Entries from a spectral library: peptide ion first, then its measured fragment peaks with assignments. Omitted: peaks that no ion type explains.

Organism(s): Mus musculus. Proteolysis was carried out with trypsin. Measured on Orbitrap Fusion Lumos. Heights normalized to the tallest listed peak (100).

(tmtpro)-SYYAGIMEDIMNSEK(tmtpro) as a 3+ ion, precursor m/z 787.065
BEGIN PEAKS
136.075[13] [imm Y]
261.090[7] [internal ME]
305.214[14] [whole tag]
376.117[18] [internal MED]
392.246[9] [b1]
451.319[63] [y1]
555.310[17] [b2]
580.362[21] [y2]
667.393[16] [y3]
718.372[26] [b3]
764.410[8] [y4-17]
781.436[14] [y4]
789.409[19] [b4]
846.430[100] [b5]
895.452[8] [y5-17]
912.477[12] [y5]
931.520[10] [a6]
959.513[41] [b6]
1334.621[25] [b9]
END PEAKS
Reliability: 99%

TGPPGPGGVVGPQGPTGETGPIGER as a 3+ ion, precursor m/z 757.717
BEGIN PEAKS
155.081[43] [internal GP]
175.119[43] [y1]
226.118[23] [internal PQ]
238.118[12] [b3-18]
252.134[16] [internal GPP]
256.128[21] [b3]
283.140[25] [internal GPQ]
309.156[14] [internal GPPG]
311.171[17] [internal PGGV]
340.161[13] [internal GPQG]
361.182[26] [y3]
366.177[13] [internal PGPGG]
463.230[16] [internal PPGPGG]
465.245[12] [internal PGPGGV]
571.319[20] [y5]
628.340[49] [y6]
720.366[18] [b9]
729.388[100] [y7]
858.433[48] [y8]
915.451[93] [y9]
1016.498[55] [y10]
1095.539[15] [y11-18]
1113.551[73] [y11]
1152.563[16] [y12-18]
1170.571[85] [y12]
1281.610[12] [y13-17]
END PEAKS
Reliability: 99%